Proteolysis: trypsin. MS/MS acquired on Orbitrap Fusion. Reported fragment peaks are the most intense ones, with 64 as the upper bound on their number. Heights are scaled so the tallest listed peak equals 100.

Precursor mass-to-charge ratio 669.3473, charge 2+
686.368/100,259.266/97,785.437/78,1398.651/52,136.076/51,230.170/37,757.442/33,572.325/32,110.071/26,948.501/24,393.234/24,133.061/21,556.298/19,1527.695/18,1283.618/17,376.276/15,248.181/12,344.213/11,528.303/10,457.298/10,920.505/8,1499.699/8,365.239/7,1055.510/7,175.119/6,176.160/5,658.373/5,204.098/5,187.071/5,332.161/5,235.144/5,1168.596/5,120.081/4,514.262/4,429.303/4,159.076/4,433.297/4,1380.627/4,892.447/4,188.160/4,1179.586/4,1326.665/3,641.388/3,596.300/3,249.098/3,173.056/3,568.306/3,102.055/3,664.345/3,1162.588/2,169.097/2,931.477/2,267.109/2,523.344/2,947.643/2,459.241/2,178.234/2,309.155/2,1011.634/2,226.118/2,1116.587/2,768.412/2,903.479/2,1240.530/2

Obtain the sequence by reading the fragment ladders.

Neutral precursor mass: 1336.680 Da, from m/z 669.3473 at charge 2+.

In the b series, reading runs from the N-terminus and begins at a proton (1.007):
b1 344.213: +343.206 = N with the terminal +229.16
b2 457.298: +113.085 = L/I
b3 572.325: +115.027 = D
b4 686.368: +114.043 = N
b5 785.437: +99.069 = V
b6 948.501: +163.064 = Y
The gap from the last b ion to the whole peptide (MH+, less water) is 371.18, which corresponds to a gap that this step does not resolve

Sequence with mass gaps: [TMT6plex]-NLDNVY<371.18>. L = Leu or Ile.

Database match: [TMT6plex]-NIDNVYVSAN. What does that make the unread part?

371.18: VSAN, 371.180 by calculation
Total: 1336.683 Da calculated, 1336.680 Da from the precursor.

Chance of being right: 0.99
Labelled peaks:
  133.061 y1
  204.098 y2
  344.213 b1
  457.298 b2
  572.325 b3
  686.368 b4
  785.437 b5
  948.501 b6
  187.071 y2-NH3
  768.412 b5-NH3
  931.477 b6-NH3
  1116.587 b8-H2O
  429.303 a2
  658.373 a4
  757.442 a5
  920.505 a6
  159.076 internal-SA
  136.076 imm(Y)
  230.170 intact tag